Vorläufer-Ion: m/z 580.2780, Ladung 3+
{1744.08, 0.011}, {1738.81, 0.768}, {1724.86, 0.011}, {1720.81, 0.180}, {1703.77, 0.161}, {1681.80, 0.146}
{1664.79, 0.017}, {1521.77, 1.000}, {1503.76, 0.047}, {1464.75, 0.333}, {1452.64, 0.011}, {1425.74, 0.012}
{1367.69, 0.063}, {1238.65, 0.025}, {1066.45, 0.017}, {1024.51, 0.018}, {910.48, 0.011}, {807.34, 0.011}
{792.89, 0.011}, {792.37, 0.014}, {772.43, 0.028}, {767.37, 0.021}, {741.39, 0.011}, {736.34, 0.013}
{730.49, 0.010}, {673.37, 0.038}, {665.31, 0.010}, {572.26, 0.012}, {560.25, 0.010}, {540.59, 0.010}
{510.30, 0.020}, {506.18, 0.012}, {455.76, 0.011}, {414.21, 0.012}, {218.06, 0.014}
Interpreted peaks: 510.30 is y4; 673.37 is y5; 772.43 is y6; 1024.51 is y8; 1238.65 is y9; 1367.69 is y10; 1464.75 is y11; 1521.77 is y12; 1681.80 is y13; 218.06 is b2; 1066.45 is b9; 792.37 is b13^2+; 1503.76 is y12-H2O; 1452.64 is b12-H2O; 1738.81 is precursor
ID: GC[+57.0215]GPEK[+86.0368]DHVYLQLH
Chance of being right: 0.90
Monoisotopic mass: 1737.8145 Da | Error: -1.3 ppm | Matched intensity: 82%

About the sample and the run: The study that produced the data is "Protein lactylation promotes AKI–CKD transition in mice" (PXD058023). Sample organism: Mus musculus. Experimental condition: material: kidney. Protease: trypsin. Instrument used: timsTOF Pro. These are deconvoluted peaks, so an ion of higher charge, the precursor included, can appear at its 1+ m/z.